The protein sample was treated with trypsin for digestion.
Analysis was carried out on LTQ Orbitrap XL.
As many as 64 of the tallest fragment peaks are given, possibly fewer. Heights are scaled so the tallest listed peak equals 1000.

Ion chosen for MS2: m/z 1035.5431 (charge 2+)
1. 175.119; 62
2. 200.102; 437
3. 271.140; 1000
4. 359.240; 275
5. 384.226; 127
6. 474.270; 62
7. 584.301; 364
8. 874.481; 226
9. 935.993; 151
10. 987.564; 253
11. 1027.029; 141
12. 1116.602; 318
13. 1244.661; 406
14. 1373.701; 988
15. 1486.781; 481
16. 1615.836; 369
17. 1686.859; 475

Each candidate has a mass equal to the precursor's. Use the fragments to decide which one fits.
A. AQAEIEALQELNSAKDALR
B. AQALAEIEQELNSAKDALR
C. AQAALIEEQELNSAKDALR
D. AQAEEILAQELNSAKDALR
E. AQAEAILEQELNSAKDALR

B
Number of matched b and y ions: 10 for A, 16 for B, 12 for C, 10 for D and 13 for E.

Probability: 99%
Marked peaks:
y1: 175.12
b2: 200.10
b3: 271.14
y3: 359.24
b4: 384.23
y4: 474.27
b6: 584.30
y8: 874.48
y17++: 935.99
y9: 987.56
prec-NH3++: 1027.03
y10: 1116.60
y11: 1244.66
y12: 1373.70
y13: 1486.78
y14: 1615.84
y15: 1686.86